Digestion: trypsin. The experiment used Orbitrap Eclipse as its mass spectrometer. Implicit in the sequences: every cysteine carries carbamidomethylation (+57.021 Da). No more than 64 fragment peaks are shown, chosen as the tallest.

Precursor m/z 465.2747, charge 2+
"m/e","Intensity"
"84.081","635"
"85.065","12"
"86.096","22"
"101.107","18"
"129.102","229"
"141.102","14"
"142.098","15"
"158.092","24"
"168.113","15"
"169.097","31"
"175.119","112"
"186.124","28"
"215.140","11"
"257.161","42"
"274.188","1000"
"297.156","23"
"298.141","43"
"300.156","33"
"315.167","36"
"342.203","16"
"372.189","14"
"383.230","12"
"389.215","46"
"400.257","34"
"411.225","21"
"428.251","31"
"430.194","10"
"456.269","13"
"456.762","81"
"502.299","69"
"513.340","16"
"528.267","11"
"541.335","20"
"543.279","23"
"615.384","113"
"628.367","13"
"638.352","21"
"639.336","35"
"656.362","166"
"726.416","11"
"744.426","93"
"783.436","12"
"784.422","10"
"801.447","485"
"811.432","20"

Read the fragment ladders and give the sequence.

Neutral mass 928.535 Da (precursor m/z 465.2747, 2+).

y ladder, starting at 19.018 for water plus a proton, read from the C-terminus:
y1 175.119: +156.101 = R
y2 274.188: +99.069 = V
y3 389.215: +115.027 = D
y4 502.299: +113.084 = L/I
y5 615.384: +113.085 = L/I
y6 744.426: +129.042 = E
y7 801.447: +57.021 = G
Going from the last y ion to the whole peptide (MH+): 128.10 = K

Reading from the N-terminal end, the b series starts at a proton (1.007):
b2 186.124: +185.117 = maybe G + K; order not shown
b3 315.167: +129.043 = E
b4 428.251: +113.084 = L/I
b5 541.335: +113.084 = L/I
b6 656.362: +115.027 = D
From the end of the b ladder to the whole peptide (MH+, less water): 255.17 = maybe R + V; order not shown

The peptide comes out as KGELLDVR, calculated mass 928.534 Da. These steps cannot tell L from I.

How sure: very strong
Annotated peaks: 175.119 = y1 | 274.188 = y2 | 389.215 = y3 | 502.299 = y4 | 615.384 = y5 | 744.426 = y6 | 801.447 = y7 | 186.124 = b2 | 315.167 = b3 | 428.251 = b4 | 541.335 = b5 | 656.362 = b6 | 158.092 = y1-NH3 | 257.161 = y2-NH3 | 372.189 = y3-NH3 | 726.416 = y6-H2O | 783.436 = y7-H2O | 784.422 = y7-NH3 | 168.113 = b2-H2O | 169.097 = b2-NH3 | 297.156 = b3-H2O | 298.141 = b3-NH3 | 411.225 = b4-NH3 | 638.352 = b6-H2O | 639.336 = b6-NH3 | 101.107 = a1 | 400.257 = a4 | 513.340 = a5 | 628.367 = a6 | 456.269 = prec-H2O++ | 456.762 = prec-NH3++ | 300.156 = GEL internal | 342.203 = LLD internal | 84.081 = immonium K-NH3 | 86.096 = immonium L/I